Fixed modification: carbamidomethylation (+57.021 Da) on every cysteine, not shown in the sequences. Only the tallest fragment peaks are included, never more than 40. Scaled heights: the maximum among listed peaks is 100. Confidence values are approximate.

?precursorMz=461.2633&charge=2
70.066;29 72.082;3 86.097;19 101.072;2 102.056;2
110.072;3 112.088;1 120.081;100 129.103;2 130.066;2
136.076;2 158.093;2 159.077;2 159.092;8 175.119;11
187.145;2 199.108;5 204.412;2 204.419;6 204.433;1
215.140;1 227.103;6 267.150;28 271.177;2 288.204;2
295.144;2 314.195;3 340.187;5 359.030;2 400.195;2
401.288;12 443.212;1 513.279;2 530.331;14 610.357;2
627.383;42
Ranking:
#1 FFPELLR, 98%
PTMs: none
Molecular formula: C46H68N10O10
Calculated mass: 920.5120 Da
Residues whose order the peaks leave open: none
Ions assigned: 70.066: imm. P; 86.097: imm. L/I; 102.056: imm. E; 112.088: imm. R-NH3; 120.081: imm. F; 158.093: y1-NH3; 175.119: y1; 199.108: internal-PE-CO; 227.103: internal-PE; 267.150: a2; 271.177: y2-NH3; 288.204: y2; 295.144: b2; 314.195: y5 2+; 340.187: internal-PEL; 401.288: y3; 530.331: y4; 610.357: y5-NH3; 627.383: y5

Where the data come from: The proteins were cleaved with trypsin. Spectra from Q Exactive.